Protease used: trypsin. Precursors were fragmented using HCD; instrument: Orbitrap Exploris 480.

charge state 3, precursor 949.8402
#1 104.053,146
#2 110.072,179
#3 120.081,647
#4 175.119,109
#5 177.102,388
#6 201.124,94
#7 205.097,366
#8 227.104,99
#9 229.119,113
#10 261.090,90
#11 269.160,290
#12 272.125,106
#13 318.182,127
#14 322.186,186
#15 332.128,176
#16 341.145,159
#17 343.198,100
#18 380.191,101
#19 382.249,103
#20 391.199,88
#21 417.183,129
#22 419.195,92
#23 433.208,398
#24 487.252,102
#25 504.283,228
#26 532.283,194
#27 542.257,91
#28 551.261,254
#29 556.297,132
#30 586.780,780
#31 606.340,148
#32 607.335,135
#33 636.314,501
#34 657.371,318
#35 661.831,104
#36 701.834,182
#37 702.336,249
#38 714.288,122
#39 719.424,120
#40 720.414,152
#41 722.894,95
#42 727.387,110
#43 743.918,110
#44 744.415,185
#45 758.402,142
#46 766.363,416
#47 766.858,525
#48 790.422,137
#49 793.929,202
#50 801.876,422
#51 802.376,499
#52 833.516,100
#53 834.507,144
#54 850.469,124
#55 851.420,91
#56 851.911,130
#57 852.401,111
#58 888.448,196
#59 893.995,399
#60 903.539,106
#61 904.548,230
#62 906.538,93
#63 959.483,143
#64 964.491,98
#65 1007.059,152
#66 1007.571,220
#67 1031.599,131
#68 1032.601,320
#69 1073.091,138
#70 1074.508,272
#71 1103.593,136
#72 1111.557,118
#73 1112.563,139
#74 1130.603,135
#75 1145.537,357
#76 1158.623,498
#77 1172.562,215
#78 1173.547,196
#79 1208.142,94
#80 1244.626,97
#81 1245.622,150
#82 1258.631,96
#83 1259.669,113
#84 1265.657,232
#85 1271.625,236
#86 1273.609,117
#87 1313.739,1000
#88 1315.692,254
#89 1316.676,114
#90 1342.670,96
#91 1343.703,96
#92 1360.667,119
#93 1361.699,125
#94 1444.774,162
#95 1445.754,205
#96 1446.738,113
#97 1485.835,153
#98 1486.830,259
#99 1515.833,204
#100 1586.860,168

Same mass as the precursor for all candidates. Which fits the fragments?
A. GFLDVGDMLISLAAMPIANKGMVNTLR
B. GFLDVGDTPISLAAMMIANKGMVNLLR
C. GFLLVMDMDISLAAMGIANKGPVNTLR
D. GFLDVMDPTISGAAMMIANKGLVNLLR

A = GFLDVGDMLISLAAMPIANKGMVNTLR. Matched b and y ions by option: 21 for A, 8 for B, 4 for C and 8 for D.

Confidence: 0.99
Matched peaks:
  175.119 y1
  790.422 y7
  1103.593 y10
  1313.739 y12
  657.371 y12^2
  1444.774 y13
  722.894 y13^2
  1515.833 y14
  758.402 y14^2
  1586.860 y15
  793.929 y15^2
  850.469 y16^2
  893.995 y17^2
  1007.059 y19^2
  1158.623 y22^2
  1208.142 y23^2
  1265.657 y24^2
  205.097 b2
  318.182 b3
  433.208 b4
  532.283 b5
  177.102 a2
  504.283 a5
  272.125 internal DVG
  343.198 internal SLAA
  417.183 internal GDML
  104.053 Imm-M
  120.081 Imm-F
Likely co-fragmented peptide: AIHPHPTMSEAVMEAVADAYDEVIHL, charge 3, m/z 949.46; its peaks: y2 269.160, b3 322.186, b5 556.297, y7 888.448, y8 959.483, y9 1074.508, b12 1271.625